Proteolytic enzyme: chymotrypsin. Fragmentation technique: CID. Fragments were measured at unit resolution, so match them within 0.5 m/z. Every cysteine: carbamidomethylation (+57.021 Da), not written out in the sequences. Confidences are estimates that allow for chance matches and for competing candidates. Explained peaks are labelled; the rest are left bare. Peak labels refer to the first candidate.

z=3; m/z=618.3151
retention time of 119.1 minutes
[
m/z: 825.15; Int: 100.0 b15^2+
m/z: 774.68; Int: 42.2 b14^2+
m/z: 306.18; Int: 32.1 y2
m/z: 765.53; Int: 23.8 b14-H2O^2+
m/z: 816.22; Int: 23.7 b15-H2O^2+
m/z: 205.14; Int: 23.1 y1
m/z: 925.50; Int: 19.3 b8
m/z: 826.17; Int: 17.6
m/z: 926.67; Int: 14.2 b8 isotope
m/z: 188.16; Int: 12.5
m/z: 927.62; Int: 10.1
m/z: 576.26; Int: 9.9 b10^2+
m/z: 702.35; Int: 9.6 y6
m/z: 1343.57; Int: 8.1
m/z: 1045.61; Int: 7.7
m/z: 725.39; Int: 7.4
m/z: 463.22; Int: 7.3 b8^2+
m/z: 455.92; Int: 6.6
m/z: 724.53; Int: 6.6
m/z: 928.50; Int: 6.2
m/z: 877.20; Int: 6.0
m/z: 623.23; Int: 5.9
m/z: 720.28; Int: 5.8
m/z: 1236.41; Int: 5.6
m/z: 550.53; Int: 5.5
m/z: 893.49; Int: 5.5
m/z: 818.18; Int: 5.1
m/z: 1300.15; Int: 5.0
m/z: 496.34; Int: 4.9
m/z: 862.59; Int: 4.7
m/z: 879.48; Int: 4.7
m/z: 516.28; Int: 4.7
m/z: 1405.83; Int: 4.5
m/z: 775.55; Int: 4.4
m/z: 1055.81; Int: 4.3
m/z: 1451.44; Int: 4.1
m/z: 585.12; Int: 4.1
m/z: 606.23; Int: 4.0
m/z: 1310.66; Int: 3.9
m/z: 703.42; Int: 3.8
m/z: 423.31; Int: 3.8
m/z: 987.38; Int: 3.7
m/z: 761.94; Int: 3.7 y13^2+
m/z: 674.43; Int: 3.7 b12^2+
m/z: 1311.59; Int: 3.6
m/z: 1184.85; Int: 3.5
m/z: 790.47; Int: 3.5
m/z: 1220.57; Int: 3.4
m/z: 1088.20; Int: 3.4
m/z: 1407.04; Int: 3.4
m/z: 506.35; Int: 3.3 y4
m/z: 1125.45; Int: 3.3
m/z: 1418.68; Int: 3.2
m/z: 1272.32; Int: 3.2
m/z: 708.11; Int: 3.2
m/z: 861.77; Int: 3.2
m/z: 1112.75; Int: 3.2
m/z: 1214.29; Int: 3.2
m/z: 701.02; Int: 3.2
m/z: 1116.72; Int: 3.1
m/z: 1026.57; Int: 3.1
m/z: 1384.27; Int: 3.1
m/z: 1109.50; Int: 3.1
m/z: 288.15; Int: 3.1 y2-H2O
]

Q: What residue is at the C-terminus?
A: W, that is, tryptophan.

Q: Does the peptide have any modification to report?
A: No, none to report.

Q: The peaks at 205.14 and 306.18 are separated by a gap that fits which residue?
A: For a gap of 101.04, the match is threonine (T), with residue mass 101.05.

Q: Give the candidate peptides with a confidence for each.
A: GCLVKGYFPEPVTVTW - 0.99

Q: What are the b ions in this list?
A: b8, b10, b12, b14 and b15.

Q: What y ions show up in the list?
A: y1, y2, y4, y6 and y13.